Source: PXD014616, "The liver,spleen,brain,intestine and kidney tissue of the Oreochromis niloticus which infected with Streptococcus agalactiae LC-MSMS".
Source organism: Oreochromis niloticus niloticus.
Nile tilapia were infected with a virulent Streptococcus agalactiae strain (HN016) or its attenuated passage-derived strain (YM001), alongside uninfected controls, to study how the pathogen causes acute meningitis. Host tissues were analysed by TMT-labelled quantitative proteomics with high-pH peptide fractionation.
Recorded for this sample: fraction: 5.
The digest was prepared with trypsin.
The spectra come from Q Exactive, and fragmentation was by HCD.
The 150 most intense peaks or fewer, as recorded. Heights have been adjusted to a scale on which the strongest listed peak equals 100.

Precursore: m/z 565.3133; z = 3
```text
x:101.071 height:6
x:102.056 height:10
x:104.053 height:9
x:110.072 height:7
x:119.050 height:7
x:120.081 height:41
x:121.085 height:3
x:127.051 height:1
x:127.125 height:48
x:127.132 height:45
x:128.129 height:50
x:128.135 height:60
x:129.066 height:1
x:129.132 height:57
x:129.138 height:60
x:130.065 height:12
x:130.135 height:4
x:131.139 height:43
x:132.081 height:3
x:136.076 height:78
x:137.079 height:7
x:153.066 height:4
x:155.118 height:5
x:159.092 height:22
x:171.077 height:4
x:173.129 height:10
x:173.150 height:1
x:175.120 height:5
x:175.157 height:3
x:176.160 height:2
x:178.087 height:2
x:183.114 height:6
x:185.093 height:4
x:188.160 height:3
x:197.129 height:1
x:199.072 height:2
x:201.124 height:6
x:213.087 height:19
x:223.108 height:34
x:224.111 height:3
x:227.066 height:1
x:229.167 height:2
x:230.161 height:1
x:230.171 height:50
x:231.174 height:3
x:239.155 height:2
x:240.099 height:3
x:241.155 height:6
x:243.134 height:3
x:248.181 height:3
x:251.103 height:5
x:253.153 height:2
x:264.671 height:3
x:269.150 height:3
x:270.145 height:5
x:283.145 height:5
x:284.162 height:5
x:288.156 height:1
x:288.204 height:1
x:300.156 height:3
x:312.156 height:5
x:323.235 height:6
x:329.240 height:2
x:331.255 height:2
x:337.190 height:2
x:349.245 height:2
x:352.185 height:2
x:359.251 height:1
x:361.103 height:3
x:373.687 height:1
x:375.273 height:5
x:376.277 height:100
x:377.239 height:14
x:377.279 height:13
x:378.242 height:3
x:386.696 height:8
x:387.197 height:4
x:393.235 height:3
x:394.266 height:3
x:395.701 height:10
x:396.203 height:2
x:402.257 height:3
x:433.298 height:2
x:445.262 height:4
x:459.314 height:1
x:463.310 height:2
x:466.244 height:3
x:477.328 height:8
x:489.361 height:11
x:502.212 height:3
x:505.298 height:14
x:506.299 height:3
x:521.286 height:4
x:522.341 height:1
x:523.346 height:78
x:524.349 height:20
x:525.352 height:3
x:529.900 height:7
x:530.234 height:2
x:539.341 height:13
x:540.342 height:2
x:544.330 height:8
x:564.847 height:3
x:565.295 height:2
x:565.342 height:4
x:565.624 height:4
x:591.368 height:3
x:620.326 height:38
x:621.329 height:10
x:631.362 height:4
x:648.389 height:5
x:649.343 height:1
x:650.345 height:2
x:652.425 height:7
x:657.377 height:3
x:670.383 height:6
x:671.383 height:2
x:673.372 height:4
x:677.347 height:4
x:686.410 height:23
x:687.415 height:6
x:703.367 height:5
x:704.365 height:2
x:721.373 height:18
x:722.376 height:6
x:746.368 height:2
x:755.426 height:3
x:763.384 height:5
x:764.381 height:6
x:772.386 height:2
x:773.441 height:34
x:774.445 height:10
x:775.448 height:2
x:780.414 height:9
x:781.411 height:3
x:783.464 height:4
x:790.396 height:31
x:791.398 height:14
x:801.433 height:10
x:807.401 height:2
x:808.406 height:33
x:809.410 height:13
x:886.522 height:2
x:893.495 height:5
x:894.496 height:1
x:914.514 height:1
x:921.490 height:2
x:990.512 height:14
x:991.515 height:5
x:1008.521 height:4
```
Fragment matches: y1 +K[+229.1629] 376.277, y2 +F 523.346, y3 +Y 686.410, y4 +S 773.441, y5 +I 886.522, b1 +[+229.1629]-F 377.239, b2 +Q 505.298, b3 +D 620.326, b4 +T 721.373, b5 +S 808.406, b6 +I 921.490, b7 +S 1008.521, y1-NH3 359.251, y4-H2O 755.426, y9-H2O++ 650.345, b4-H2O 703.367, b5-H2O 790.396, b7-H2O 990.512, a1 349.245, a5 780.414, a6 893.495, SI-CO internal 173.129, SI-H2O internal 183.114, SI internal 201.124, SY-CO internal 223.108, SY internal 251.103, SIS-H2O internal 270.145, SIS internal 288.156, immonium Q 101.071, immonium F 120.081, immonium Y 136.076, intact tag 230.171, reporter 127.125, reporter 127.132, reporter 128.129, reporter 128.135, reporter 129.132, reporter 129.138, reporter 130.135, reporter 131.139, immonium F isotope 121.085, immonium Y isotope 137.079, SY-CO internal isotope 224.111, intact tag isotope 231.174, y1 isotope 377.279, b1 isotope 378.242, b2 isotope 506.299, y2 isotope 524.349, y2 2nd isotope 525.352, b3 isotope 621.329, y3 isotope 687.415, b4-H2O isotope 704.365, b4 isotope 722.376, y4 isotope 774.445, y4 2nd isotope 775.448, a5 isotope 781.411, b5-H2O isotope 791.398, b5 isotope 809.410, a6 isotope 894.496, b7-H2O isotope 991.515
Best candidate: [+229.1629]-FQDTSISYFK[+229.1629]
How sure: 0.99
PTMs: a TMT 6/10/11-plex tag on the N-terminus and a TMT 6/10/11-plex tag on K10
Calculated monoisotopic mass: 1692.9129 Da
Mass error: +3.1 ppm
Intensity explained: 75%
Cleavages seen: 9 of 9
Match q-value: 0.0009
Measured neutral mass: 1692.918 Da
Order not shown by the fragments: none